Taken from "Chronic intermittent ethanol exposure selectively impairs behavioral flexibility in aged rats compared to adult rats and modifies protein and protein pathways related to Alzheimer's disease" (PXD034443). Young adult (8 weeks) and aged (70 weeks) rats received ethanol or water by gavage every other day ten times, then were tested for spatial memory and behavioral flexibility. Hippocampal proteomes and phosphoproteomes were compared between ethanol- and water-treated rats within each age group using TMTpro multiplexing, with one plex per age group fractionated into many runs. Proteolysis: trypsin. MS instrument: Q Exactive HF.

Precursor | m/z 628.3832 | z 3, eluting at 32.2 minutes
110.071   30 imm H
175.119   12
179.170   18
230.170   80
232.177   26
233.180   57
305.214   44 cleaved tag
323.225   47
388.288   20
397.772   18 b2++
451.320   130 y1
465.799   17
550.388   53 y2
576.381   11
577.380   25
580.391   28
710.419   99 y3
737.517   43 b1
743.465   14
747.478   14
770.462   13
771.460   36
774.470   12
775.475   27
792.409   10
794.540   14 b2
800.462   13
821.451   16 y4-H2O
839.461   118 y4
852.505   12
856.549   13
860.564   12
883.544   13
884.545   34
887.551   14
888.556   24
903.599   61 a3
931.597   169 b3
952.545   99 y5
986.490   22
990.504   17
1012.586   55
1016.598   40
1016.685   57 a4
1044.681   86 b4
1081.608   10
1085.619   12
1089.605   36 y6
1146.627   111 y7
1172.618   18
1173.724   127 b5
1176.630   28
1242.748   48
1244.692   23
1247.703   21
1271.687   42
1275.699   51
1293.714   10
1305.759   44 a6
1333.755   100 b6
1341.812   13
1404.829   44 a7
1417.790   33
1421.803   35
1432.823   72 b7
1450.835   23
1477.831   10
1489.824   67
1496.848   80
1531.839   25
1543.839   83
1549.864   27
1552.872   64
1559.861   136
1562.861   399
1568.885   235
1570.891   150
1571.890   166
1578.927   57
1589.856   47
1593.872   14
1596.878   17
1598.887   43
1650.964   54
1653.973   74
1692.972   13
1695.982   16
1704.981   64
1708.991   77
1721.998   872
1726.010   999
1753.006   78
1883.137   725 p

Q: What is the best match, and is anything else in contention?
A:
1. [TMTpro]-K[TMTpro]GHLEC[Carbamidomethyl]VK[TMTpro]: 0.99

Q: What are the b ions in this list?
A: b1, b2, b3, b4, b5, b6 and b7.

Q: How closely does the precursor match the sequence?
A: Calculation gives m/z 628.3833, hence an error of -0.1 ppm.

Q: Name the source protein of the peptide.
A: Kinase D-interacting substrate of 220 kDa (Kidins220, Q9EQG6), residues 180 to 187.

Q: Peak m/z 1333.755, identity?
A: It is b6 at m/z 1333.755: the first 6 residues (KGHLEC), charge 1+.